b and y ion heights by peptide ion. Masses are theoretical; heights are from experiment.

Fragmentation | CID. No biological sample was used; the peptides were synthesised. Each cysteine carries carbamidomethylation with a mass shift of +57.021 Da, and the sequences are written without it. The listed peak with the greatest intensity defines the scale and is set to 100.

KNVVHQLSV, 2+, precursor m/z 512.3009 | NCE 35
205.118/15 y2
243.145/5 b2
289.674/1 b5²⁺
318.202/4 y3
342.214/7 b3
353.703/26 b6²⁺
391.232/1 y7²⁺
410.245/69 b7²⁺
441.282/19 b4
446.261/16 y4
448.253/4 y8²⁺
453.761/100 b8²⁺
578.341/26 b5
583.320/32 y5
682.388/7 y6
706.399/17 b6
781.457/3 y7
819.484/17 b7
895.500/19 y8
906.516/8 b8

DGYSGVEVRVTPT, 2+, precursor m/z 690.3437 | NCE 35
217.118/23 y2
318.166/7 y3
336.119/3 b3
336.706/3 y6²⁺
401.227/3 y7²⁺
417.234/7 y4
423.151/4 b4
450.761/2 y8²⁺
479.272/2 y9²⁺
480.173/3 b5
482.230/3 b9²⁺
522.788/8 y10²⁺
531.764/14 b10²⁺
573.336/28 y5
579.241/10 b6
582.288/28 b11²⁺
604.320/7 y11²⁺
630.815/5 b12²⁺
632.830/6 y12²⁺
672.404/70 y6
708.284/5 b7
801.446/25 y7
807.352/11 b8
900.515/5 y8
957.536/9 y9
963.453/6 b9
1044.568/11 y10
1062.521/15 b10
1163.569/100 b11

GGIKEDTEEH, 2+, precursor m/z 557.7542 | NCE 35
243.140/1 b5²⁺
285.119/33 y2
315.622/2 y5²⁺
356.229/6 b4
380.143/2 y6²⁺
414.162/5 y3
444.191/92 y7²⁺
480.219/43 b9²⁺
485.272/32 b5
500.733/45 y8²⁺
515.210/71 y4
529.243/20 y9²⁺
600.299/44 b6
630.237/30 y5
701.346/4 b7
759.279/90 y6
830.389/52 b8
887.374/34 y7
959.432/100 b9

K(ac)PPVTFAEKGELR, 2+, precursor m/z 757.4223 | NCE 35
268.166/8 b2
288.203/17 y2
365.218/4 b3
417.246/2 y3
456.745/1 b8²⁺
464.287/21 b4
474.267/11 y4
475.259/3 y8²⁺
525.783/4 y9²⁺
565.334/4 b5
575.317/2 y10²⁺
602.362/17 y5
623.843/86 y11²⁺
672.370/100 y12²⁺
712.403/7 b6
731.405/9 y6
783.440/3 b7
802.442/9 y7
912.483/7 b8
949.510/19 y8
1040.578/5 b9
1050.558/48 y9
1097.599/1 b10
1149.626/4 y10
1226.642/16 b11
1246.679/65 y11
1339.726/4 b12
1343.732/2 y12

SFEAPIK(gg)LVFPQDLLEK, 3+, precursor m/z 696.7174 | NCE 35
235.108/19 b2
276.155/2 y2
364.150/13 b3
389.239/4 y3
421.735/39 y7²⁺
435.187/29 b4
444.235/2 b7²⁺
495.269/46 y8²⁺
500.777/22 b8²⁺
502.324/3 y4
532.240/3 b5
544.803/2 y9²⁺
550.311/32 b9²⁺
601.345/11 y10²⁺
617.350/5 y5
623.845/25 b10²⁺
645.324/10 b6
672.372/7 b11²⁺
722.414/4 y11²⁺
736.401/8 b12²⁺
745.409/6 y6
778.956/5 y12²⁺
793.914/3 b13²⁺
827.482/65 y13²⁺
842.462/100 y7
850.456/4 b14²⁺
863.001/35 y14²⁺
887.462/5 b7
906.998/3 b15²⁺
927.522/75 y15²⁺
971.520/3 b16²⁺
989.530/82 y8
1000.546/19 b8
1001.056/10 y16²⁺
1088.599/6 y9
1099.615/18 b9
1201.683/2 y10
1246.683/10 b10

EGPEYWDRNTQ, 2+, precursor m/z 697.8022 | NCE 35
248.124/6 y2
284.124/3 b3
413.167/9 b4
517.222/6 b8²⁺
518.268/28 y4
556.244/6 y8²⁺
574.244/12 b9²⁺
576.230/25 b5
604.770/75 y9²⁺
624.768/66 b10²⁺
633.295/75 y5
762.309/9 b6
819.374/100 y6
877.336/16 b7
982.438/75 y7
1033.437/9 b8
1147.480/9 b9
1248.528/25 b10

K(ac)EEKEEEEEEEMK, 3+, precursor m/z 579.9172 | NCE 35
204.102/5 y3²⁺
215.103/3 b3²⁺
268.623/51 y4²⁺
278.153/69 y2
279.150/6 b4²⁺
300.155/44 b2
333.144/4 y5²⁺
343.671/11 b5²⁺
397.665/9 y6²⁺
407.196/17 y3
408.193/33 b6²⁺
429.198/46 b3
462.187/10 y7²⁺
472.714/95 b7²⁺
526.708/17 y8²⁺
536.238/51 y4
537.235/73 b8²⁺
557.293/27 b4
591.229/3 y9²⁺
601.757/43 b9²⁺
655.277/25 y10²⁺
665.281/87 y5
666.278/66 b10²⁺
686.336/30 b5
719.798/100 y11²⁺
730.799/84 b11²⁺
784.319/30 y12²⁺
794.324/90 y6
796.319/10 b12²⁺
815.378/41 b6
923.366/29 y7
944.421/38 b7
1052.409/4 y8
1073.463/14 b8
1181.451/4 y9
1202.506/7 b9
1331.548/1 b10
1460.591/3 b11

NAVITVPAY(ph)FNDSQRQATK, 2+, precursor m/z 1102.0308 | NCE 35
398.240/2 b4
499.287/3 b5
598.356/5 b6
603.357/3 y5
731.416/2 y6
754.830/2 y12²⁺
803.357/34 y13²⁺
818.448/20 y7
852.891/19 y14²⁺
878.906/1 b15²⁺
903.415/11 y15²⁺
933.475/3 y8
942.936/2 b16²⁺
959.957/29 y16²⁺
1009.475/16 b9
1028.978/2 b18²⁺
1045.009/10 y18²⁺
1047.518/4 y9
1194.586/8 y10
1385.614/5 b12
1437.616/3 y11
1508.653/23 y12
1605.706/100 y13
1704.774/6 y14
1756.805/1 b15
1805.822/6 y15
1884.864/1 b16
1918.906/3 y16

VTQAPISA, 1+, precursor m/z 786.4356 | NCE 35
329.182/3 b3
387.224/100 y4
400.219/19 b4
458.261/21 y5
497.272/6 b5
586.320/12 y6
610.356/45 b6
687.367/1 y7
697.388/47 b7

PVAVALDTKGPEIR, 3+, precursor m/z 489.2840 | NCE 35
175.119/1 y1
197.128/10 b2
268.166/8 b3
286.164/2 y5²⁺
288.203/18 y2
350.211/3 y6²⁺
367.234/6 b4
400.735/53 y7²⁺
438.271/5 b5
458.248/4 y8²⁺
514.298/10 y4
550.309/25 y10²⁺
551.355/8 b6
571.320/34 y5
589.824/5 b12²⁺
599.843/15 y11²⁺
635.362/100 y12²⁺
666.382/24 b7
684.896/16 y13²⁺
699.415/4 y6
767.430/2 b8
800.462/3 y7
915.489/2 y8

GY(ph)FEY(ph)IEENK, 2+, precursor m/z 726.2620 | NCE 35
261.156/11 y2
301.058/35 b2
390.198/22 y3
438.181/4 y6²⁺
448.127/31 b3
502.702/14 y7²⁺
519.241/60 y4
576.236/35 y8²⁺
577.169/53 b4
632.325/89 y5
697.751/85 y9²⁺
820.199/66 b5
875.355/100 y6
933.283/49 b6
1004.397/36 y7
1062.326/25 b7
1151.466/86 y8
1191.368/27 b8
1305.411/10 b9